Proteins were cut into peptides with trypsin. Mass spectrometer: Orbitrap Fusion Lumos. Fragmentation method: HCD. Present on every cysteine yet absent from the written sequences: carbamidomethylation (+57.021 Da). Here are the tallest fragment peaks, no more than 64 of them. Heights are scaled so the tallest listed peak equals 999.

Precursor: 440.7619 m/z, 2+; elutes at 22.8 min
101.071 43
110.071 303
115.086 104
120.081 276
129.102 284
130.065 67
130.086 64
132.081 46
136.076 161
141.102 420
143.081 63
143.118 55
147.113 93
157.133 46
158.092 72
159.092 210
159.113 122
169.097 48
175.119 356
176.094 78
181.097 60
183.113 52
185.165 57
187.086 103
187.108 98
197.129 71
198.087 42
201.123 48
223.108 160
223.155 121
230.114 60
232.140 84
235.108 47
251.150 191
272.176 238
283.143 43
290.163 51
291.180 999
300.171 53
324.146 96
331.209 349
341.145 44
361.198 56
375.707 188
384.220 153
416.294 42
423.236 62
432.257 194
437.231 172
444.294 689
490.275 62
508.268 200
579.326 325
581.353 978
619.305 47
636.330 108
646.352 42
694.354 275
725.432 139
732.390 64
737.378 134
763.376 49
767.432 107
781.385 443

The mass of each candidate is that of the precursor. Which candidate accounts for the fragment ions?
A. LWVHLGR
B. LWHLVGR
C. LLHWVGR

Which one? B, LWHLVGR. b and y ions matched: 7 for A, 10 for B and 5 for C.

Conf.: 99%
Identified fragments: imm. H = 110.07; y1-NH3 = 158.09; imm. W = 159.09; y1 = 175.12; internal HL-CO = 223.16; y2 = 232.14; internal HL = 251.15; a2 = 272.18; y5²⁺ = 291.18; b2 = 300.17; internal WH = 324.15; y3 = 331.21; y6-NH3²⁺ = 375.71; y6²⁺ = 384.22; b3 = 437.23; y4 = 444.29; y5 = 581.35; y6 = 767.43